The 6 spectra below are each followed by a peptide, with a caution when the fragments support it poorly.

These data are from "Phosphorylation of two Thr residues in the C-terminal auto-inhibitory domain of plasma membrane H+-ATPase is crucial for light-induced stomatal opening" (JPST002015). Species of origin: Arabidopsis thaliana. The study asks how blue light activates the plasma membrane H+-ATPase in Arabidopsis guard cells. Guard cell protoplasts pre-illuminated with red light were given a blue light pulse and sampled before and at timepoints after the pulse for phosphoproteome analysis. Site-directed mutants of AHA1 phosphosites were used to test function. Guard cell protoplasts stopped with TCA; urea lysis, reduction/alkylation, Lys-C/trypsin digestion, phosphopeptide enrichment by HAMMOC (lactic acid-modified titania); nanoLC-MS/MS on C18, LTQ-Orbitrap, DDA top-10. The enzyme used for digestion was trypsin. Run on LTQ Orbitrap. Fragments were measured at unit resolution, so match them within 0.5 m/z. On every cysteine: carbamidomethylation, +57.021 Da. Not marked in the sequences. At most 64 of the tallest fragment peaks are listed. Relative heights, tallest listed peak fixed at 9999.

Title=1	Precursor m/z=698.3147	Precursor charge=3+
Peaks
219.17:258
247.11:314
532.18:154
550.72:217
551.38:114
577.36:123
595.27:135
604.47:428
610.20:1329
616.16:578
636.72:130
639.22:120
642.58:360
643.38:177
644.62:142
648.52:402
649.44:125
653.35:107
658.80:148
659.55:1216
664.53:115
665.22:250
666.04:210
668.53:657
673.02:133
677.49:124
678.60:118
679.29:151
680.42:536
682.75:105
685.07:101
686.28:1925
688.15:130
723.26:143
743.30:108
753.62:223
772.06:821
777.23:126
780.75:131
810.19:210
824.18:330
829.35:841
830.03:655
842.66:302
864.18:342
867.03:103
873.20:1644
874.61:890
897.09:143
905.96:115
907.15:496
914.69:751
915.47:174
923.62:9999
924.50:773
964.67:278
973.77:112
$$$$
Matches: no reliable match

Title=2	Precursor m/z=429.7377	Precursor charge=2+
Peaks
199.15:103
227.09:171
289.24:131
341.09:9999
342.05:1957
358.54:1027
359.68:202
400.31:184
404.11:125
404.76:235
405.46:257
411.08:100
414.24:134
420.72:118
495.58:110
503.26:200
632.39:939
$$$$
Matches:
- LLEVDNR 40%
- LIEVDNR 40%
- LLEDVNR 5%
Ion assignments, taking the likeliest candidate:
m/z 632.39: y5
m/z 503.26: y4

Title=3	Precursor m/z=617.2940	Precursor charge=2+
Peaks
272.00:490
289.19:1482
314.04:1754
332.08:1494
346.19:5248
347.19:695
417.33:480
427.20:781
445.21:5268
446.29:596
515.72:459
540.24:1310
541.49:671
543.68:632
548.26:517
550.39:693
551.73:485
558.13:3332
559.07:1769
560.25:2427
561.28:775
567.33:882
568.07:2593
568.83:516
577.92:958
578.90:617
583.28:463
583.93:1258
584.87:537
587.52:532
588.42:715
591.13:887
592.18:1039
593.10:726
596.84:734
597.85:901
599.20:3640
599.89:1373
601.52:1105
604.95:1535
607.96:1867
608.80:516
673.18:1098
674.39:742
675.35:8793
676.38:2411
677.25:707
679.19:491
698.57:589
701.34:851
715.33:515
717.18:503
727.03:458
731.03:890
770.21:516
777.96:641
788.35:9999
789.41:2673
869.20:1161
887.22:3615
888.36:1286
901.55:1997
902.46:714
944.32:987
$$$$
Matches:
- DSEILDDVGNR isolated at M+1 90%
Cleavages seen: 7 of 10
Ion assignments:
m/z 788.35: y7
m/z 675.35: y6
m/z 445.21: y4 or b4
m/z 346.19: y3
m/z 887.22: b8
m/z 558.13: b5
m/z 789.41: y7 M+1
m/z 560.25: y5
m/z 676.38: y6 M+1
m/z 901.55: y8
m/z 607.96: parent-H2O++
m/z 314.04: b3-H2O
m/z 332.08: b3
m/z 289.19: y2
m/z 540.24: b5-H2O
m/z 888.36: b8 M+1
m/z 673.18: b6
m/z 944.32: b9
m/z 561.28: y5 M+1
m/z 902.46: y8 M+1
m/z 515.72: y9++

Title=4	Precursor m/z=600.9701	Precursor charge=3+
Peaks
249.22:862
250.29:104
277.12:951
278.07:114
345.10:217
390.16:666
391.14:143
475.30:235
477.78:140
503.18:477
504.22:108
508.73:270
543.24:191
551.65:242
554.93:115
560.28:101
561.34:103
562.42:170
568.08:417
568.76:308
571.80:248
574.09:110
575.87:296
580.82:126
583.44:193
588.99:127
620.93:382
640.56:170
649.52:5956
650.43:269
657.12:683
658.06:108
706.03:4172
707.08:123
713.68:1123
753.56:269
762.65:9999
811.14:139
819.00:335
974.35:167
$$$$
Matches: no reliable match

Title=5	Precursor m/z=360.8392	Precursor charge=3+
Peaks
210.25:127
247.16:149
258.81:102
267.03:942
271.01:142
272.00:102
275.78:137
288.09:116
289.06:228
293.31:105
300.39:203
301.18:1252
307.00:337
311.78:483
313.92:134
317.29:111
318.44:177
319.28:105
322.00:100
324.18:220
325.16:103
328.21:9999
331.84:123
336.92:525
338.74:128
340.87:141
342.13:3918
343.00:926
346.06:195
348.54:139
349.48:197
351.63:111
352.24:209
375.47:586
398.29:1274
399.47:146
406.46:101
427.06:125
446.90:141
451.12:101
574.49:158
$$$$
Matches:
- RAGLPS(ph)PM(ox)R 25%
Ion assignments:
m/z 328.21: parent-H3PO4+++
m/z 342.13: y5++
m/z 398.29: b4
m/z 267.03: b3-H2O
m/z 399.47: b4 M+1

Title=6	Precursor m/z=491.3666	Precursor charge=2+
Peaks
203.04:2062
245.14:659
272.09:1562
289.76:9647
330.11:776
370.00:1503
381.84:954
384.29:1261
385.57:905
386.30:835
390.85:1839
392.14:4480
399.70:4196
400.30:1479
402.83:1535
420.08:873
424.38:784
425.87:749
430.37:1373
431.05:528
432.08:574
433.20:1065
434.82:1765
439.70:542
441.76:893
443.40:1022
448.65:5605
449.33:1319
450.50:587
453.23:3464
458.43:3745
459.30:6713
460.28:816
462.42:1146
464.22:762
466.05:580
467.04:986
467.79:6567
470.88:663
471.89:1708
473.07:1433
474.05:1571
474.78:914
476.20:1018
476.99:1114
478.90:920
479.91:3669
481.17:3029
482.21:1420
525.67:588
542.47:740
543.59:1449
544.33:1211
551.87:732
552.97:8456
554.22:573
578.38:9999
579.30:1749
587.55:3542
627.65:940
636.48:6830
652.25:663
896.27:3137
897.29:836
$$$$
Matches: no reliable match